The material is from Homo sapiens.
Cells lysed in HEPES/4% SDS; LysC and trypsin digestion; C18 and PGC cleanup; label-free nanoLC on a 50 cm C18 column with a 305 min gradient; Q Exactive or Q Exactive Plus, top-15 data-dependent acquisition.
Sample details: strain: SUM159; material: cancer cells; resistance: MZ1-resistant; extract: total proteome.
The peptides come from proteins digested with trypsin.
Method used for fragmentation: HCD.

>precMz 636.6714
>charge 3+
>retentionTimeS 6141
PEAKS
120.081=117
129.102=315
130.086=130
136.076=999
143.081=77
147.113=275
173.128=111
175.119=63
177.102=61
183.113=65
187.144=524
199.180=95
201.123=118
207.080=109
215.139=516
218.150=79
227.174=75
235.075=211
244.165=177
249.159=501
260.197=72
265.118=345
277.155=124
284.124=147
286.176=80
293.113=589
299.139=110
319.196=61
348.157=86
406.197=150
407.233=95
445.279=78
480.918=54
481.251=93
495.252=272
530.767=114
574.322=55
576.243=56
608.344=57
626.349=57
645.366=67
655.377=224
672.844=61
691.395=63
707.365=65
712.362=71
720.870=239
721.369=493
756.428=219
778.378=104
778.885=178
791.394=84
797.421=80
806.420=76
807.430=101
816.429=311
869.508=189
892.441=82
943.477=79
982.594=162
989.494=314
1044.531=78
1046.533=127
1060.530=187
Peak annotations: 147.113 y1 | 260.197 y2 | 445.279 y4 | 574.322 y5 | 1046.533 y9 | 816.429 y14++ | 277.155 b2 | 129.102 y1-H2O | 130.086 y1-NH3 | 707.365 y12-H2O++ | 807.430 y14-H2O++ | 249.159 a2 | 136.076 immonium Y
Suggested sequence: YLSLEQKTEELEGQIK 90%
Elemental formula: C84H138N20O30
Calculated monoisotopic mass: 1906.9888 Da
Precursor mass error: +1.9 ppm
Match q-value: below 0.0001
From protein: Early endosome antigen 1 (EEA1, Q15075)
Position in protein: 718-733
Organism: Homo sapiens
Observed mass: 1906.992 Da
Order not fixed by the main ion series: Y1-L2, S3-K7, T8-L11, G13-Q14